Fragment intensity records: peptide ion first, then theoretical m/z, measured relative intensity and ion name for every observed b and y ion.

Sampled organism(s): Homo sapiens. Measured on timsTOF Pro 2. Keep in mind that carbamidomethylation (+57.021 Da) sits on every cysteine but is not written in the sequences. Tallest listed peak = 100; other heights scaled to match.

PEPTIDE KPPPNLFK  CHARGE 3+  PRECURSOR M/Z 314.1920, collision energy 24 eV
• 210.634|100 "b4++"
• 294.181|71 "y2"
• 420.261|52 "b4"
• 521.308|54 "y4"
• 534.303|62 "b5"
• 618.361|56 "y5"
• 715.414|88 "y6"

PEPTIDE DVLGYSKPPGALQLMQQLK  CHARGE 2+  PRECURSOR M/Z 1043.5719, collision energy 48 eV
• 328.187|33 "b3"
• 385.208|100 "b4"
• 516.314|46 "y4"
• 548.271|32 "b5"
• 635.304|27 "b6"
• 763.398|50 "b7"
• 860.451|28 "b8"
• 888.497|39 "y7"
• 1085.563|22 "b11"
• 1226.693|10 "y11"
• 1323.745|27 "y12"
• 1570.830|28 "b15"

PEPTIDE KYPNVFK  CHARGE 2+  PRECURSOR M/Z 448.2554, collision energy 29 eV
• 393.250|46 "y3"
• 507.293|52 "y4"
• 602.330|62 "b5"
• 604.345|100 "y5"
• 749.398|71 "b6"
• 767.409|40 "y6"

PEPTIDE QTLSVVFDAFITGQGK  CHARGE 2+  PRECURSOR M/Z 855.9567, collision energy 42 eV
• 343.198|38 "b3"
• 389.214|57 "y4"
• 430.230|58 "b4"
• 490.262|49 "y5"
• 529.298|100 "b5"
• 603.346|37 "y6"
• 628.366|96 "b6"
• 750.414|61 "y7"
• 775.435|20 "b7"
• 821.452|70 "y8"
• 890.462|84 "b8"
• 936.479|82 "y9"
• 961.499|32 "b9"
• 1083.547|52 "y10"
• 1108.567|18 "b10"
• 1182.615|34 "y11"
• 1281.684|44 "y12"
• 1322.699|6 "b12"
• 1368.716|28 "y13"
• 1481.800|22 "y14"

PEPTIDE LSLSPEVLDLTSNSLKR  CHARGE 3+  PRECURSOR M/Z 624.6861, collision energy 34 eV
• 201.123|30 "b2"
• 303.214|30 "y2"
• 309.190|58 "y5++"
• 314.207|15 "b3"
• 401.239|23 "b4"
• 403.230|42 "y7++"
• 416.298|32 "y3"
• 459.772|66 "y8++"
• 498.292|22 "b5"
• 503.330|37 "y4"
• 517.285|30 "y9++"
• 573.828|36 "y10++"
• 617.373|24 "y5"
• 623.362|33 "y11++"
• 627.335|65 "b6"
• 687.883|32 "y12++"
• 704.405|64 "y6"
• 736.409|100 "y13++"
• 779.925|36 "y14++"
• 805.453|79 "y7"
• 836.467|41 "y15++"
• 839.487|21 "b8"
• 879.983|59 "y16++"
• 918.537|49 "y8"
• 954.514|22 "b9"
• 1033.564|78 "y9"
• 1067.598|31 "b10"
• 1146.648|27 "y10"
• 1245.716|34 "y11"
• 1374.759|49 "y12"

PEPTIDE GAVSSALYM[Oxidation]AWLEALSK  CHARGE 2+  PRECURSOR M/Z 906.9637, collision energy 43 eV
• 234.145|87 "y2"
• 418.266|59 "y4"
• 473.235|77 "b6"
• 547.309|71 "y5"
• 586.320|100 "b7"
• 660.393|78 "y6"
• 749.383|9 "b8"
• 846.472|36 "y7"
• 896.418|36 "b9"
• 917.509|55 "y8"
• 967.455|43 "b10"
• 1064.544|71 "y9"
• 1227.608|37 "y10"
• 1340.692|42 "y11"
• 1411.729|62 "y12"
• 1498.761|84 "y13"